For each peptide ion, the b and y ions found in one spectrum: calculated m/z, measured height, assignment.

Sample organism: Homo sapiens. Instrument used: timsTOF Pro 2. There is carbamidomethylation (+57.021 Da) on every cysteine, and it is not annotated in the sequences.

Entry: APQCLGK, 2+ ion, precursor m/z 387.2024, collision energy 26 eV
mz:204.134 int:36 label:y2+; mz:317.218 int:29 label:y3+; mz:457.186 int:26 label:b4+; mz:477.249 int:100 label:y4+; mz:570.270 int:29 label:b5+
mz:605.308 int:55 label:y5+; mz:702.360 int:50 label:y6+

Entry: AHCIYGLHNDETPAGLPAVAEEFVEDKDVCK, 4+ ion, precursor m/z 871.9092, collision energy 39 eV
mz:307.143 int:48 label:y2+; mz:369.134 int:81 label:b3+; mz:482.218 int:85 label:b4+; mz:521.239 int:45 label:y4+; mz:533.748 int:100 label:b9++
mz:645.281 int:21 label:b5+; mz:649.334 int:51 label:y5+; mz:655.783 int:57 label:b11++; mz:699.316 int:52 label:y11++; mz:702.303 int:68 label:b6+
mz:706.307 int:60 label:b12++; mz:734.835 int:58 label:y12++; mz:764.361 int:66 label:y6+; mz:784.369 int:58 label:y13++; mz:790.352 int:66 label:b14++
mz:815.387 int:49 label:b7+; mz:818.862 int:54 label:b15++; mz:868.414 int:36 label:y15++; mz:875.404 int:51 label:b16++; mz:893.403 int:38 label:y7+
mz:953.467 int:62 label:y17++; mz:959.449 int:60 label:b18++; mz:992.472 int:38 label:y8+; mz:1037.512 int:45 label:y19++; mz:1088.036 int:67 label:y20++
mz:1109.023 int:52 label:b21++; mz:1139.540 int:50 label:y9+; mz:1210.070 int:49 label:y22++; mz:1268.583 int:7 label:y10+; mz:1397.625 int:36 label:y11+
mz:1468.662 int:23 label:y12+

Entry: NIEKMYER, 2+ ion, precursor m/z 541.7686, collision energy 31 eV
mz:228.134 int:37 label:b2+; mz:304.162 int:4 label:y2+; mz:467.225 int:59 label:y3+; mz:485.272 int:18 label:b4+; mz:598.265 int:37 label:y4+
mz:726.360 int:51 label:y5+; mz:855.403 int:100 label:y6+; mz:968.487 int:16 label:y7+

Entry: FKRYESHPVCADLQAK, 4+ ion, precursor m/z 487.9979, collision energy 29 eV
mz:346.208 int:65 label:y3+; mz:432.272 int:49 label:b3+; mz:452.731 int:100 label:y8++; mz:459.293 int:54 label:y4+; mz:474.738 int:76 label:b7++
mz:523.264 int:74 label:b8++; mz:572.799 int:72 label:b9++; mz:574.320 int:51 label:y5+; mz:595.335 int:47 label:b4+; mz:645.357 int:93 label:y6+
mz:724.378 int:40 label:b5+; mz:745.846 int:45 label:b12++; mz:802.388 int:43 label:b13++; mz:805.387 int:95 label:y7+; mz:811.410 int:44 label:b6+
mz:948.469 int:87 label:b7+

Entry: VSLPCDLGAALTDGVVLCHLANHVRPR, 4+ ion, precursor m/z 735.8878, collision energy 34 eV
mz:389.725 int:36 label:y6++; mz:425.244 int:47 label:y7++; mz:481.786 int:59 label:y8++; mz:527.341 int:28 label:y4+; mz:550.315 int:31 label:y9++
mz:557.275 int:14 label:b5+; mz:630.331 int:52 label:y10++; mz:664.400 int:29 label:y5+; mz:672.302 int:21 label:b6+; mz:686.873 int:91 label:y11++
mz:736.407 int:100 label:y12++; mz:778.443 int:19 label:y6+; mz:785.386 int:22 label:b7+; mz:785.941 int:35 label:y13++; mz:814.452 int:55 label:y14++
mz:842.408 int:21 label:b8+; mz:849.480 int:7 label:y7+; mz:871.965 int:25 label:y15++; mz:913.445 int:21 label:b9+; mz:922.489 int:56 label:y16++
mz:962.564 int:4 label:y8+; mz:979.031 int:53 label:y17++; mz:984.482 int:42 label:b10+; mz:1014.550 int:40 label:y18++; mz:1050.068 int:26 label:y19++
mz:1078.579 int:32 label:y20++; mz:1135.121 int:23 label:y21++; mz:1192.634 int:20 label:y22++; mz:1259.654 int:23 label:y10+; mz:1272.650 int:23 label:y23++
mz:1321.176 int:8 label:y24++

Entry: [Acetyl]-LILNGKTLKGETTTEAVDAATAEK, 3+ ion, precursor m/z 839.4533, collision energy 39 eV
mz:341.218 int:25 label:b6++; mz:347.193 int:58 label:y3+; mz:448.240 int:43 label:y4+; mz:519.277 int:62 label:y5+; mz:540.842 int:70 label:b10++
mz:553.272 int:100 label:y11++; mz:590.314 int:78 label:y6+; mz:603.796 int:29 label:y12++; mz:605.364 int:51 label:b11++; mz:655.888 int:56 label:b12++
mz:681.429 int:44 label:b6+; mz:705.341 int:45 label:y7+; mz:706.411 int:60 label:b13++; mz:747.352 int:43 label:y15++; mz:756.935 int:67 label:b14++
mz:782.477 int:44 label:b7+; mz:804.410 int:59 label:y8+; mz:811.399 int:69 label:y16++; mz:821.457 int:84 label:b15++; mz:856.975 int:58 label:b16++
mz:867.941 int:33 label:y17++; mz:875.447 int:45 label:y9+; mz:895.561 int:26 label:b8+; mz:918.465 int:54 label:y18++; mz:964.023 int:32 label:b18++
mz:1004.490 int:32 label:y10+; mz:1035.060 int:34 label:b20++; mz:1105.537 int:32 label:y11+; mz:1121.102 int:26 label:b22++; mz:1124.587 int:37 label:y22++
mz:1206.585 int:25 label:y12+; mz:1209.720 int:33 label:b11+; mz:1307.633 int:36 label:y13+; mz:1310.768 int:40 label:b12+; mz:1493.697 int:26 label:y15+

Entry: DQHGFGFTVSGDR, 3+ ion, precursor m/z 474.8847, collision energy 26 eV
mz:290.146 int:19 label:y2+; mz:347.167 int:20 label:y3+; mz:381.152 int:15 label:b3+; mz:434.199 int:87 label:y4+; mz:438.173 int:21 label:b4+
mz:445.693 int:12 label:b8++; mz:495.227 int:8 label:b9++; mz:533.268 int:100 label:y5+; mz:585.242 int:26 label:b5+; mz:590.281 int:23 label:y11++
mz:634.315 int:16 label:y6+; mz:642.263 int:14 label:b6+; mz:781.384 int:20 label:y7+; mz:789.331 int:19 label:b7+; mz:890.379 int:13 label:b8+
mz:989.448 int:14 label:b9+

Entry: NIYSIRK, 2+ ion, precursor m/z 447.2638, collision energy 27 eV
mz:228.134 int:4 label:b2+; mz:303.214 int:15 label:y2+; mz:391.198 int:11 label:b3+; mz:416.298 int:8 label:y3+; mz:503.330 int:34 label:y4+
mz:666.393 int:100 label:y5+; mz:779.477 int:6 label:y6+

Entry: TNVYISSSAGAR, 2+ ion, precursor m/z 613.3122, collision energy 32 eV
mz:216.098 int:4 label:b2+; mz:303.178 int:3 label:y3+; mz:315.166 int:25 label:b3+; mz:374.215 int:3 label:y4+; mz:461.247 int:9 label:y5+
mz:478.230 int:9 label:b4+; mz:548.279 int:13 label:y6+; mz:591.314 int:3 label:b5+; mz:635.311 int:100 label:y7+; mz:678.346 int:1 label:b6+
mz:748.395 int:54 label:y8+; mz:911.458 int:30 label:y9+; mz:923.447 int:3 label:b9+; mz:1010.527 int:10 label:y10+; mz:1124.569 int:2 label:y11+

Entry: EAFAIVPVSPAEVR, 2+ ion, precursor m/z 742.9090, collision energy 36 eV
mz:348.155 int:15 label:b3+; mz:403.230 int:18 label:y3+; mz:419.193 int:23 label:b4+; mz:532.277 int:40 label:b5+; mz:571.320 int:15 label:y5+
mz:631.345 int:23 label:b6+; mz:658.352 int:16 label:y6+; mz:757.420 int:10 label:y7+; mz:827.466 int:7 label:b8+; mz:854.473 int:100 label:y8+
mz:914.498 int:29 label:b9+; mz:953.541 int:30 label:y9+; mz:1066.625 int:22 label:y10+; mz:1137.663 int:4 label:y11+

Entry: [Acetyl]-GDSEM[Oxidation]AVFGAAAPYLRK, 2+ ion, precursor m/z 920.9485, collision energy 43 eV
mz:302.098 int:19 label:b3+; mz:416.298 int:36 label:y3+; mz:431.141 int:30 label:b4+; mz:578.176 int:87 label:b5+; mz:579.361 int:20 label:y4+
mz:649.213 int:72 label:b6+; mz:676.414 int:100 label:y5+; mz:747.451 int:26 label:y6+; mz:748.282 int:43 label:b7+; mz:818.488 int:26 label:y7+
mz:889.525 int:32 label:y8+; mz:895.350 int:27 label:b8+; mz:946.547 int:47 label:y9+; mz:952.372 int:27 label:b9+; mz:1023.409 int:37 label:b10+
mz:1093.615 int:39 label:y10+; mz:1094.446 int:19 label:b11+; mz:1165.483 int:21 label:b12+; mz:1192.684 int:44 label:y11+; mz:1263.721 int:14 label:y12+

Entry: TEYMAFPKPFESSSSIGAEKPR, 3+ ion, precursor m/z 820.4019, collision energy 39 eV
mz:231.098 int:57 label:b2+; mz:394.161 int:53 label:b3+; mz:596.238 int:61 label:b5+; mz:600.346 int:53 label:y5+; mz:657.368 int:100 label:y6+
mz:714.829 int:77 label:b12++; mz:743.307 int:43 label:b6+; mz:746.376 int:36 label:y14++; mz:770.452 int:40 label:y7+; mz:810.423 int:65 label:y15++
mz:857.484 int:36 label:y8+; mz:858.949 int:42 label:y16++; mz:932.484 int:75 label:y17++; mz:944.516 int:45 label:y9+; mz:968.002 int:75 label:y18++
mz:1031.548 int:56 label:y10+; mz:1118.580 int:54 label:y11+; mz:1143.043 int:98 label:b21++

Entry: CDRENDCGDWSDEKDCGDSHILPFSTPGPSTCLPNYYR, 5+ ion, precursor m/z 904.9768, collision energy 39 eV
mz:338.182 int:77 label:y2+; mz:356.674 int:96 label:y5++; mz:501.246 int:89 label:y3+; mz:615.289 int:29 label:y4+; mz:635.798 int:45 label:y10++
mz:664.309 int:67 label:y11++; mz:712.341 int:100 label:y5+; mz:712.835 int:81 label:y12++; mz:790.278 int:61 label:b6+; mz:825.425 int:41 label:y6+
mz:880.409 int:17 label:y15++; mz:950.309 int:47 label:b7+; mz:985.456 int:46 label:y7+; mz:985.477 int:65 label:y17++; mz:1042.020 int:75 label:y18++
mz:1086.504 int:45 label:y8+; mz:1122.358 int:41 label:b9+; mz:1173.536 int:56 label:y9+; mz:1276.461 int:29 label:b21++; mz:1333.003 int:46 label:b22++
mz:1424.663 int:45 label:y12+

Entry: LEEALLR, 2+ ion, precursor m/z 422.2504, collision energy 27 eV
mz:243.134 int:8 label:b2+; mz:288.203 int:14 label:y2+; mz:372.177 int:4 label:b3+; mz:401.287 int:15 label:y3+; mz:443.214 int:7 label:b4+
mz:472.324 int:31 label:y4+; mz:601.367 int:95 label:y5+; mz:730.409 int:100 label:y6+